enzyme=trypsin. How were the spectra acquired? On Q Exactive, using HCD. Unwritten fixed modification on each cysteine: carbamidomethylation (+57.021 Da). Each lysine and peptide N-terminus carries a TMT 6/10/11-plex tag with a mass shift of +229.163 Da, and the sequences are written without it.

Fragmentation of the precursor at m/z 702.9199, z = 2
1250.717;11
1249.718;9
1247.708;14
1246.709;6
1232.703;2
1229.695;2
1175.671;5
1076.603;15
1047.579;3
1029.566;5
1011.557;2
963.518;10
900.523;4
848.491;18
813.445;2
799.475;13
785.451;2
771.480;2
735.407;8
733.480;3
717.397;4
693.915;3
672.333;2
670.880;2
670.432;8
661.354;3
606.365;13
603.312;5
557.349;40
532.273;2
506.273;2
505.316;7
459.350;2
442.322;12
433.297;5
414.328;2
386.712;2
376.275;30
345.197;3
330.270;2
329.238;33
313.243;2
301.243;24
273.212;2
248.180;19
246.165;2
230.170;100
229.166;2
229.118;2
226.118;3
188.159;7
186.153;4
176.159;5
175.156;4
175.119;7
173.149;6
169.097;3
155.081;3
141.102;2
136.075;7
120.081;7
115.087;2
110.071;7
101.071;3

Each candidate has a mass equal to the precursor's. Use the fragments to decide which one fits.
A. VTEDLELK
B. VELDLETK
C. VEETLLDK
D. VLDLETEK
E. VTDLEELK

D
For the b and y ions, the match counts are 4 for A, 6 for B, 4 for C, 14 for D and 4 for E.

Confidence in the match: 0.99
Ions assigned: 376.275: y1; 505.316: y2; 606.365: y3; 735.407: y4; 848.491: y5; 963.518: y6; 1076.603: y7; 329.238: b1; 442.322: b2; 557.349: b3; 670.432: b4; 799.475: b5; 900.523: b6; 1029.566: b7; 717.397: y4-H2O; 1011.557: b7-H2O; 301.243: a1; 414.328: a2; 771.480: a5; 693.915: parent-H2O(2+); 229.118: int. LD; 230.170: whole tag